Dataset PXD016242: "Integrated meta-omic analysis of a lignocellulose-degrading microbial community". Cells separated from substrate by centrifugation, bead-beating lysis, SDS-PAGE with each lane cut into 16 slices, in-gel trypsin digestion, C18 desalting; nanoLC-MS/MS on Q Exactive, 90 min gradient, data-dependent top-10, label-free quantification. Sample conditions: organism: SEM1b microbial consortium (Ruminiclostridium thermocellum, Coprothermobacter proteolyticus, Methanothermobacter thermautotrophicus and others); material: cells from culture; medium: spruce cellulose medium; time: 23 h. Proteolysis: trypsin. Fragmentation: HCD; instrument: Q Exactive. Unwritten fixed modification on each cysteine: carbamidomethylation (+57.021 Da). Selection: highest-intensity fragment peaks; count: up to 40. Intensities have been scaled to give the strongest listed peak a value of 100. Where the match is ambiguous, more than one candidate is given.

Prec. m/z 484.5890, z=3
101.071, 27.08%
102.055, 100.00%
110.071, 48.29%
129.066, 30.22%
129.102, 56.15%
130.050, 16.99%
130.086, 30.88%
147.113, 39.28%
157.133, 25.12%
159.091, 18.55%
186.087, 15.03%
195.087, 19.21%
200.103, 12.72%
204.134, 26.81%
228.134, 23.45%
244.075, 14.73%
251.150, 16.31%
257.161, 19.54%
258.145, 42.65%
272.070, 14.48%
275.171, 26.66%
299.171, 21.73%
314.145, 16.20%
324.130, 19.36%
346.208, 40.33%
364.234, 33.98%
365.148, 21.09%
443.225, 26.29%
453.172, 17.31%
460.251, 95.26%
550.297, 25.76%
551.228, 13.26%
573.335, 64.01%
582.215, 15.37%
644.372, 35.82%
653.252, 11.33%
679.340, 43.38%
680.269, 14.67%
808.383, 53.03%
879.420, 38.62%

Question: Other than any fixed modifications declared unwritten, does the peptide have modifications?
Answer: Nope.

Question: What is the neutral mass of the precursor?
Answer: With 1.00728 as the proton mass, (m/z − 1.00728) × 3 = 1450.745 Da.

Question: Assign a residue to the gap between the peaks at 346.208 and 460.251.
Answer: It works out to 114.043, which fits asparagine (N) (residue mass 114.043).

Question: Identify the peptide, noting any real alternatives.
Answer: LIHGEEEALNAQK
Est. probability: 0.99

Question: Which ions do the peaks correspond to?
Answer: 102.06 E immonium, 460.25 y4, 573.34 y5, 129.10 y1-H2O, 808.38 b7, 110.07 H immonium, 679.34 b6, 258.15 y2-NH3, 346.21 y3, 147.11 y1, 879.42 b8, 644.37 y6, 364.23 b3, 130.09 y1-NH3, 101.07 Q immonium, 275.17 y2, 443.23 y4-NH3, 550.30 b5, 228.13 int LN, 299.17 int ALN, 257.16 y2-H2O, 324.13 int HGE, 195.09 int HG, 453.17 int HGEE, 251.15 int IH, 314.15 int NAQ, 186.09 int NA, 200.10 int AQ

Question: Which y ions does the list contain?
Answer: y1, y2, y3, y4, y5 and y6.

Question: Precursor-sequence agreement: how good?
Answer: A theoretical m/z of 484.5878 puts the error at +2.5 ppm.

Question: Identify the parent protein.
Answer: Tyrosine--tRNA ligase (tyrS, A3DDC9, Acetivibrio thermocellus), residues 301 to 313.

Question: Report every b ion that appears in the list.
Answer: b3, b5, b6, b7 and b8.